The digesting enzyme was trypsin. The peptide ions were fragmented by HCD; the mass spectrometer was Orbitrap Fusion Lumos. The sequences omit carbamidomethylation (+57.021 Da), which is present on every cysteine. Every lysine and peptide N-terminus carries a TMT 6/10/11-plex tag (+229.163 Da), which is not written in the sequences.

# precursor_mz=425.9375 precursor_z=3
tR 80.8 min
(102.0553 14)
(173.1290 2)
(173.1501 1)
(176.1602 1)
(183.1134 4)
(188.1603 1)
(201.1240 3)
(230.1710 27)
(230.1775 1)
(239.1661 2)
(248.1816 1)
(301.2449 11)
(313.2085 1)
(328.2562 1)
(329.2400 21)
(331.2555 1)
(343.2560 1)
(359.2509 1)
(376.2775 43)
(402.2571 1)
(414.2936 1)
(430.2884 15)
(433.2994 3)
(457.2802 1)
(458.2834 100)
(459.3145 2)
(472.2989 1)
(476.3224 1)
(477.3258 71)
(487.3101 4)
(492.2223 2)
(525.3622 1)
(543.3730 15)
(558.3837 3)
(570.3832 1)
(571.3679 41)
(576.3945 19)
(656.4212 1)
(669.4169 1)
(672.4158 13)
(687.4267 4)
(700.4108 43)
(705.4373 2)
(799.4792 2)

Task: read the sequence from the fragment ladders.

Neutral mass 1274.791 Da (precursor m/z 425.9375, 3+).

y ladder from the C-terminus, baseline water + proton = 19.018:
y1 376.2775: +357.2597 = K(+229.16)
y2 477.3258: +101.0483 = T
y3 576.3945: +99.0687 = V
y4 705.4373: +129.0428 = E
Delta mass, final y ion to intact peptide (MH+): 570.36 = residues not identified by this step

b series (read from the N-terminus; start 1.007, a proton):
b1 329.2400: +328.2327 = V with the terminal +229.16
b2 458.2834: +129.0434 = E
b3 571.3679: +113.0845 = L/I
b4 700.4108: +129.0429 = E
b5 799.4792: +99.0684 = V
From the last b ion to the whole peptide (MH+, less water): 458.31 = a gap that could be K(+229.16) + T

Record: peptide VEIEVTK, matched; mass 1274.785 Da, calculated. The masses do not tell L from I, so that choice is not read from the ladders.

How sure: 99%
Peak annotations:
376.2775,y(1)
477.3258,y(2)
239.1661,y(2)^2
576.3945,y(3)
705.4373,y(4)
329.2400,b(1)
458.2834,b(2)
571.3679,b(3)
700.4108,b(4)
799.4792,b(5)
359.2509,y(1)-17
459.3145,y(2)-18
558.3837,y(3)-18
687.4267,y(4)-18
301.2449,a(1)
430.2884,a(2)
543.3730,a(3)
672.4158,a(4)
173.1290,int VT-28
183.1134,int VT-18
201.1240,int VT
102.0553,imm. E
230.1710,intact tag